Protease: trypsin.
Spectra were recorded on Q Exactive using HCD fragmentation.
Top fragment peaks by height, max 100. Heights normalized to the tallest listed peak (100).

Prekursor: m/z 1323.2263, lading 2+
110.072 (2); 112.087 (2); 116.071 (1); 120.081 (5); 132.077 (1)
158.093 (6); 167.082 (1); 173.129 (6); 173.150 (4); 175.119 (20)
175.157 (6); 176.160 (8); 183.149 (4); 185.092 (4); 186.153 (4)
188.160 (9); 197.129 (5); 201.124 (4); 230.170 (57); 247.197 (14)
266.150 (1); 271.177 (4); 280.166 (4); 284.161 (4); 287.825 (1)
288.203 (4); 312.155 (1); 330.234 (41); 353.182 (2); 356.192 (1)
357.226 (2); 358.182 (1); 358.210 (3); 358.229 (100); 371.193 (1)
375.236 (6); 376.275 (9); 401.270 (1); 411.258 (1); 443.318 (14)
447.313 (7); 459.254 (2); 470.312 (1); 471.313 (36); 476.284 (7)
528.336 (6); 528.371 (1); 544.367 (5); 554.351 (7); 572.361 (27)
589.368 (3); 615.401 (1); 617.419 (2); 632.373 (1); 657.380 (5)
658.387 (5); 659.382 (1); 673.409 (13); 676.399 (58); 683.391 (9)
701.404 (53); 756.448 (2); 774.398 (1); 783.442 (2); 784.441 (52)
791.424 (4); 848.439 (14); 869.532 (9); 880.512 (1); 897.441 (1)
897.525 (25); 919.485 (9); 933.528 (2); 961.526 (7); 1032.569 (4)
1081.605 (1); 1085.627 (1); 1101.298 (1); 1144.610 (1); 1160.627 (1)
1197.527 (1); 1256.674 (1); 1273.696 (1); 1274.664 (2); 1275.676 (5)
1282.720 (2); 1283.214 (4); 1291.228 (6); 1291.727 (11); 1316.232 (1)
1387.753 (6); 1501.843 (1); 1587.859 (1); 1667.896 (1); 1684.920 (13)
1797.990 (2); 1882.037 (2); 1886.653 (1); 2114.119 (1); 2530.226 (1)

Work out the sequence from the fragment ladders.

Precursor m/z 1323.2263 at 2+ works out to 2644.438 Da neutral mass.

y fragments, read from the C-terminus, starting with one water and one proton (19.018):
y1 175.119: +156.101 = R
y2 288.203: +113.084 = L/I
y3 375.236: +87.033 = S
y4 476.284: +101.048 = T
y5 589.368: +113.084 = L/I
y6 676.399: +87.031 = S
y7 791.424: +115.025 = D
y ion 919.485: +128.061 = a gap that fits Q, or A + G (order open)
y ion 1032.569: +113.084 = L/I
y ion 1160.627: +128.058 = Q
y ion 1274.664: +114.037 = N
y ion 1387.753: +113.089 = L/I
y ion 1587.859: +200.106 = a gap that fits L/I + S, or T + V (order open)
y ion 1684.920: +97.061 = P
The whole peptide (MH+) lies 960.53 above the last y ion, matching a gap that this step does not resolve

b series, N-terminal end first, starting from the mass of a proton (1.007):
b1 358.229: +357.222 = Q with the terminal +229.16
b2 471.313: +113.084 = L/I
b3 572.361: +101.048 = T
b4 701.404: +129.043 = E
b5 848.439: +147.035 = M(+15.99)
b6 961.526: +113.087 = L/I

The steps fix [+229.1629]-QLTEM[+15.9949]LP<gap 200.106>LNQL<gap 128.061>DSLTSLR, where a mass stands for residues that they leave open. L is written for L/I.

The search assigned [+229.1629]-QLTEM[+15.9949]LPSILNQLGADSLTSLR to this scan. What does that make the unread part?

- SI: calculated 200.116, observed 200.106
- GA: calculated 128.059, observed 128.061
The peptide's calculated mass is 2644.431 Da.

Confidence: confident
Marked peaks: 358.229 b1; 676.399 y6; 230.170 cleaved tag; 701.404 b4; 784.441 b5-64; 330.234 a1; 471.313 b2; 572.361 b3; 897.525 b6-64; 175.119 y1; 443.318 a2; 848.439 b5; 673.409 a4; 1684.920 y16; 1291.727 precursor-64(2+) M+1; 919.485 y9; 683.391 b4-18; 961.526 b6; 476.284 y4; 554.351 b3-18; 158.093 y1-17; 1291.228 precursor-64(2+); 375.236 y3; 173.129 int SI-28; 1387.753 y13; 658.387 y6-18; 544.367 a3; 271.177 y2-17; 791.424 y7; 1032.569 y10; 288.203 y2; 185.092 int PS; 201.124 int SI; 589.368 y5; 358.210 y3-17; 1274.664 y12; 112.087 R-17 immonium; 933.528 a6; 357.226 y3-18; 459.254 y4-17; 1667.896 y16-17; 167.082 int PS-18; 356.192 int LNQ; 1587.859 y15; 1081.605 b8-64; 411.258 int LPSI; 358.182 int M[+15.9949]LP; 1160.627 y11; 774.398 y7-17; 1144.610 y21(2+)